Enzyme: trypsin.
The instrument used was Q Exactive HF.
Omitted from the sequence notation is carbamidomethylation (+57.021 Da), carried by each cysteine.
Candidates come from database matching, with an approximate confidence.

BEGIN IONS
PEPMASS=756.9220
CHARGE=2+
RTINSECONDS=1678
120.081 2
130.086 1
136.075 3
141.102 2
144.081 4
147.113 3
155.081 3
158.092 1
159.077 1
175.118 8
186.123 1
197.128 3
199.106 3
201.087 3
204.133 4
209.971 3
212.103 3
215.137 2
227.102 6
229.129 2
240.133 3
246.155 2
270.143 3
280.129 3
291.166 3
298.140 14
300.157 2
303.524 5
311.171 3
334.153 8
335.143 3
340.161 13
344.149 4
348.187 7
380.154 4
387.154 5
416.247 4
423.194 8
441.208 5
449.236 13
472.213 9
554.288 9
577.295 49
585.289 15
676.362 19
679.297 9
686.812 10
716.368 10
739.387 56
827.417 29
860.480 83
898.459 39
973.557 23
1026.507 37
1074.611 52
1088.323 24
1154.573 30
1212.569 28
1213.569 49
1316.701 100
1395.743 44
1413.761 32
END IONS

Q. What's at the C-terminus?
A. That is lysine (K).

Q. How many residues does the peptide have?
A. It has 17 residues.

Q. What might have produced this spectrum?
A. VPGGQTIALVGATGSGK - 99%

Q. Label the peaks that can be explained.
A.
m/z 147.113: y1
m/z 204.133: y2
m/z 291.166: y3
m/z 348.187: y4
m/z 449.236: y5
m/z 577.295: y7
m/z 676.362: y8
m/z 860.480: y10
m/z 973.557: y11
m/z 1074.611: y12
m/z 1316.701: y15
m/z 1413.761: y16
m/z 197.128: b2
m/z 311.171: b4
m/z 130.086: y1-17
m/z 186.123: y2-18
m/z 1395.743: y16-18
m/z 155.081: internal PG
m/z 159.077: internal TG
m/z 212.103: internal PGG
m/z 215.137: internal TI
m/z 340.161: internal PGGQ
m/z 441.208: internal PGGQT
m/z 554.288: internal PGGQTI

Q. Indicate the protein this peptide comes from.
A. ATP-binding cassette half-transporter cadmium sensitive 1 (Cds1, Q6VTH1), residues 667 to 683.

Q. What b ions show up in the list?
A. b2 and b4.

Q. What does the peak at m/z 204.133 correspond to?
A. Ion y2 is the peak at m/z 204.133: the last 2 residues (GK), charge 1+.